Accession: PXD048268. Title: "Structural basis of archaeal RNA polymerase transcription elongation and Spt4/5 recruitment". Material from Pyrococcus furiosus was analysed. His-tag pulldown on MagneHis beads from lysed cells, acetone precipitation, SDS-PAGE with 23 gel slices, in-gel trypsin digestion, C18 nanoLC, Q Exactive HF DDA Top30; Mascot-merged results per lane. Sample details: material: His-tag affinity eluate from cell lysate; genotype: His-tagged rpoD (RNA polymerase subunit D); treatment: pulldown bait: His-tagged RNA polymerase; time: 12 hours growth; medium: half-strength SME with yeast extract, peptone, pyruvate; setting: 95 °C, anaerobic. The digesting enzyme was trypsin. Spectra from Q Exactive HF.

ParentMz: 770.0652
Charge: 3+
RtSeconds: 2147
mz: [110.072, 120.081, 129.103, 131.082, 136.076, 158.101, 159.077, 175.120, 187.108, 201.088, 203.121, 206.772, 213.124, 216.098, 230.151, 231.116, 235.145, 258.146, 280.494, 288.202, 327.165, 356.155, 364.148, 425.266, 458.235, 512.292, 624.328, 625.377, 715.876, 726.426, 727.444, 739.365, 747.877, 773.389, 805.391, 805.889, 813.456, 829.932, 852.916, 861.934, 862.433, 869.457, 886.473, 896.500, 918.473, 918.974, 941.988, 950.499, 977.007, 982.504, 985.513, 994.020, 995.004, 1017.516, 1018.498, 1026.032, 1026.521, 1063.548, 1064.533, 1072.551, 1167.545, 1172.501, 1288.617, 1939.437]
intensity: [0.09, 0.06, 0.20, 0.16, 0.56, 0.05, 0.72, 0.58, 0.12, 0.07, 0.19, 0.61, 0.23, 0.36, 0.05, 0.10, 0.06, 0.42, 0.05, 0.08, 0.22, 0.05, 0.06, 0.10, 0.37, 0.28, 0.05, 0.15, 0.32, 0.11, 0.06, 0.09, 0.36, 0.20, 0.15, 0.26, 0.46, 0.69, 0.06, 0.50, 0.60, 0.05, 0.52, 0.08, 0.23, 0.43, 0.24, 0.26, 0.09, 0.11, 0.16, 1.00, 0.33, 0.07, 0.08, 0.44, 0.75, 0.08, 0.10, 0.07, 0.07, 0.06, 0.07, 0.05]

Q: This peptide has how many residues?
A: Peptide length = 20 residues.

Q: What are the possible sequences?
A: TGVSQLLDRTNYM[+15.9949]STLSHLR
Confidence in the match: high

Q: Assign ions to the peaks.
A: 110.07 is H immonium, 131.08 is a2, 136.08 is Y immonium, 159.08 is b2, 175.12 is y1, 230.15 is a3, 258.15 is b3, 288.20 is y2, 327.17 is b4-H2O, 425.27 is y3, 512.29 is y4, 625.38 is y5, 715.88 is y12-CH4SO^2, 726.43 is y6, 739.37 is b13-H2O^2, 747.88 is y12^2, 773.39 is y13-CH4SO^2, 805.39 is y13^2, 805.89 is y13^2 13C, 813.46 is y7, 829.93 is y14-CH4SO^2, 861.93 is y14^2, 862.43 is y14^2 13C, 886.47 is y15-CH4SO^2, 896.50 is y8-CH4SO, 918.47 is y15^2, 918.97 is y15^2 13C, 950.50 is y16-CH4SO^2, 982.50 is y16^2, 994.02 is y17-CH4SO^2, 1017.52 is y17-NH3^2, 1026.03 is y17^2

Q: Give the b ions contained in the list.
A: b2 and b3.

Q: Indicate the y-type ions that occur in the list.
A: y1, y2, y3, y4, y5, y6, y7, y12, y13, y14, y15, y16 and y17.